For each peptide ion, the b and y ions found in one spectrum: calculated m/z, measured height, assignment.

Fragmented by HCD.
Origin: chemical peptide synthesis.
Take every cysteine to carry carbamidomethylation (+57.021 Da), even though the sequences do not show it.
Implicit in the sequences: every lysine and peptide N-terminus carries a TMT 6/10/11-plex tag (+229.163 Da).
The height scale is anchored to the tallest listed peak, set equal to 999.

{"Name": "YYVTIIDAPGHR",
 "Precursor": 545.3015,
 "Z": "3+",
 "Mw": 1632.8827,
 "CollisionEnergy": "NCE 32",
 "ms2": [[175.1190,210,"y1+"],[233.6297,110,"y4++"],[269.1483,50,"y5++"],[312.1779,20,"y2+"],[369.1993,80,"y3+"],[393.2336,60,"b1+"],[466.2521,559,"y4+"],[537.2892,609,"y5+"],[556.2969,300,"b2+"],[652.3162,869,"y6+"],[655.3653,470,"b3+"],[756.4130,999,"b4+"],[765.4002,549,"y7+"],[869.4970,480,"b5+"],[878.4843,130,"y8+"],[979.5320,40,"y9+"],[982.5811,20,"b6+"],[1097.6080,80,"b7+"],[1168.6451,20,"b8+"]]}

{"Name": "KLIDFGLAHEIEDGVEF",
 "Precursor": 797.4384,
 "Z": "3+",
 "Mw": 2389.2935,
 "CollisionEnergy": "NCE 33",
 "ms2": [[166.0863,235,"y1+"],[294.2177,39,"b1++"],[295.1288,59,"y2+"],[350.7597,59,"b2++"],[407.3018,118,"b3++"],[464.8152,451,"b4++"],[538.3494,39,"b5++"],[566.8602,176,"b6++"],[587.4281,39,"b1+"],[623.4022,333,"b7++"],[658.9208,999,"b8++"],[727.4502,255,"b9++"],[791.9715,392,"b10++"],[848.5135,98,"b11++"],[913.0349,39,"b12++"],[928.6232,78,"b4+"],[970.5483,78,"b13++"],[999.0590,137,"b14++"],[1048.5933,39,"b15++"],[1245.7971,39,"b7+"],[1316.8342,78,"b8+"]]}

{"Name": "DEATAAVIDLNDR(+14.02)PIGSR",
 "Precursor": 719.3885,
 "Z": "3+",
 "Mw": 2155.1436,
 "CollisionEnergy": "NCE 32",
 "ms2": [[175.1190,120,"y1+"],[265.1583,10,"y5++"],[319.1725,20,"y3+"],[345.1971,90,"b1+"],[350.2166,669,"y6++"],[407.7301,30,"y7++"],[464.7516,10,"y8++"],[474.2397,80,"b2+"],[521.2936,999,"y9++"],[529.3093,120,"y5+"],[545.2769,50,"b3+"],[578.8071,20,"y10++"],[635.3491,10,"y11++"],[646.3245,50,"b4+"],[684.8834,20,"y12++"],[699.4260,30,"y6+"],[717.3616,110,"b5+"],[755.9205,40,"y14++"],[788.3987,200,"b6+"],[814.4281,90,"b13++"],[841.9628,80,"y16++"],[887.4672,130,"b7+"],[906.4841,70,"y17++"],[919.4965,30,"b15++"],[948.0072,20,"b16++"],[991.5233,60,"b17++"],[1115.5781,200,"b9+"],[1228.6622,10,"b10+"],[1457.7322,70,"b12+"]]}

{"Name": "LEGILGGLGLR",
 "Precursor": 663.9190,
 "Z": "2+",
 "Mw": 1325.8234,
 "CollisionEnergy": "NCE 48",
 "ms2": [[175.1190,999,"y1+"],[288.2030,60,"y2+"],[343.2543,450,"b1+"],[345.2245,100,"y3+"],[472.2969,380,"b2+"],[515.3300,70,"y5+"],[529.3184,699,"b3+"],[572.3515,150,"y6+"],[642.4024,569,"b4+"],[685.4355,90,"y7+"],[755.4865,130,"b5+"],[798.5196,20,"y8+"],[812.5079,150,"b6+"],[855.5411,220,"y9+"],[869.5294,270,"b7+"],[982.6135,30,"b8+"],[984.5837,100,"y10+"],[1039.6349,40,"b9+"]]}